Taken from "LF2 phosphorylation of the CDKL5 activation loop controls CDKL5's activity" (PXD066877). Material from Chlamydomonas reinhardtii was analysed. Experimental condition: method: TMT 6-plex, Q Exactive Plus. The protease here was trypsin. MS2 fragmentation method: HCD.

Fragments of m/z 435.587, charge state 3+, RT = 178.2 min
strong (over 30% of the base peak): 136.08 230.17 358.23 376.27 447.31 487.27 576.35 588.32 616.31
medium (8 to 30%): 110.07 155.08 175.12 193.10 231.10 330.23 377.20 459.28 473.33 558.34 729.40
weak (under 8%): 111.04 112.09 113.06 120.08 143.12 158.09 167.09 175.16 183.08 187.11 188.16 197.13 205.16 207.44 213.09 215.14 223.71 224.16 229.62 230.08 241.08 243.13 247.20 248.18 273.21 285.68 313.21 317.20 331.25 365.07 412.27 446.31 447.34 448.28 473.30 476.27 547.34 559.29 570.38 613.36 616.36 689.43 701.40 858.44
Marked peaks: 215.14 -> int. EL-CO; 224.16 -> y_2++; 230.17 -> intact tag; 243.13 -> int. EL; 330.23 -> a_1+; 358.23 -> b_1+; 376.27 -> y_1+; 447.31 -> y_2+; 459.28 -> a_2+; 487.27 -> b_2+; 558.34 -> y_3-H2O+; 576.35 -> y_3+; 588.32 -> a_3+; 616.31 -> b_3+; 689.43 -> y_4+; 701.40 -> a_4+; 729.40 -> b_4+; 858.44 -> b_5+
Plausible peptides:
  (tmt)-QEELEAK(tmt): very high
Mods: a TMT 6/10/11-plex tag on the N-terminus and a TMT 6/10/11-plex tag on K7
Formula: C51[13C]8H99N11[15N]2O19
Monoisotopic mass: 1303.7389 Da
Cleavages seen: 6 of 6
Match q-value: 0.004
From protein: Meiosis-specific nuclear structural protein 1 (CHLRE_17g737100v5, A0A2K3CRG7)
Location: 336-342